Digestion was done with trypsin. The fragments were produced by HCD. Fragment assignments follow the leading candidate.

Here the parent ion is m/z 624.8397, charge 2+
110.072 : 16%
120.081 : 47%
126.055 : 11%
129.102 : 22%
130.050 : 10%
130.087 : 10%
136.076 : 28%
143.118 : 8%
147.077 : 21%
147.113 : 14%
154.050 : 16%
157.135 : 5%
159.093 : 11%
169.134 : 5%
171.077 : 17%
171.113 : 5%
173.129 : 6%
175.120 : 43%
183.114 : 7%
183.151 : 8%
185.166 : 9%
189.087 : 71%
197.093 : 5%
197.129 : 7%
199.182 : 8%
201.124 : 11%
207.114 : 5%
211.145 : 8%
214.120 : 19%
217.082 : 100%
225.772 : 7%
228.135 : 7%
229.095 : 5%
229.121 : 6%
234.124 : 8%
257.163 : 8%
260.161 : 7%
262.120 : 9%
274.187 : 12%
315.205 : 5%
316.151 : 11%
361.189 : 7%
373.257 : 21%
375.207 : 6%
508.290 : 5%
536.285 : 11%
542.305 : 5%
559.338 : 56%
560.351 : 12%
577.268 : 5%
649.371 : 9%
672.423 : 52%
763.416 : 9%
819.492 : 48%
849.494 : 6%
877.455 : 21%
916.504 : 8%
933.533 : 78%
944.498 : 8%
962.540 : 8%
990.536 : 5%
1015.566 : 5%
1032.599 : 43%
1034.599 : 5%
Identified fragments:
mz,ion
175.12,y1
274.19,y2
373.26,y3
559.34,y4
672.42,y5
819.49,y6
933.53,y7
1032.60,y8
217.08,b2
316.15,b3
577.27,b5
257.16,y2-NH3
542.31,y4-NH3
916.50,y7-NH3
508.29,y8-NH3 2+
189.09,a2
201.12,internal-EV-CO
214.12,internal-VN
229.12,internal-EV
234.12,internal-NF-CO
262.12,internal-NF
361.19,internal-VNF
120.08,immonium F
159.09,immonium W
Ranked matches:
- SEVNFLWVVR, 0.50
- SEVNFIWVVR, 0.50
The sequence fits with Ile and with Leu.
Observed mass: 1247.665 Da